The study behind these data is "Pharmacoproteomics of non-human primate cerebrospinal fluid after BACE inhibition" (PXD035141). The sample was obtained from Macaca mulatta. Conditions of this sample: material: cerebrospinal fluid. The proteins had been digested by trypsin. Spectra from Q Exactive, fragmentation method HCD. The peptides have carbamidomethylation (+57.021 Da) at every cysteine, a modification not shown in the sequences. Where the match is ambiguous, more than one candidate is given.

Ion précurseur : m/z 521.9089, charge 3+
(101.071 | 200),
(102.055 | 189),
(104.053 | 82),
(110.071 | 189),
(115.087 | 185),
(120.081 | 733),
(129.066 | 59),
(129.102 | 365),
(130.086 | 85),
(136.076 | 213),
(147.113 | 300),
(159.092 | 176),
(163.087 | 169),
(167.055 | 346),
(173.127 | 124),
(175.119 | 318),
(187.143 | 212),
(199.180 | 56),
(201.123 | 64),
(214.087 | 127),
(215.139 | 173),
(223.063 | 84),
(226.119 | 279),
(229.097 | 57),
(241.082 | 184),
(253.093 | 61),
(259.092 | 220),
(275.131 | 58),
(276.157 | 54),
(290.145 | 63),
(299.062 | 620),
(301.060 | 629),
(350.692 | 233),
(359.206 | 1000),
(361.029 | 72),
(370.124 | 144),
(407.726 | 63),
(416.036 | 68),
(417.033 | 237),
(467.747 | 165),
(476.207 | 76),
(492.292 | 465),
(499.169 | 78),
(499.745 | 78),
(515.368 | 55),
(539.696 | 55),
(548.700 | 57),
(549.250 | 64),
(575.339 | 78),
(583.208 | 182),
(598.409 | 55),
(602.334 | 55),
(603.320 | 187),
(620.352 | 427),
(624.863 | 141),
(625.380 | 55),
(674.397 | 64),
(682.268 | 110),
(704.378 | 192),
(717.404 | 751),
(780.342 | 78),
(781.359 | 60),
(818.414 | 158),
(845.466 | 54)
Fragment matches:
359.206,y6^2
717.404,y6
120.081,immonium F
492.292,y4
620.352,y5
175.119,y1
226.119,int PQ
350.692,y6-NH3^2
259.092,b2
101.071,immonium Q
102.055,a1
603.320,y5-NH3
241.082,b2-H2O
370.124,b3-H2O
104.053,immonium M
499.169,b4-H2O
129.066,int AG
845.466,y8
Best match: EEEEMAGAPQGLFR
P(correct): 0.90
Close rivals: none
Precursor mass error: +0.9 ppm
Bond coverage: 6 of 13
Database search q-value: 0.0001
Residues whose order the peaks leave open: E3-A6, G7-A8, G11-F13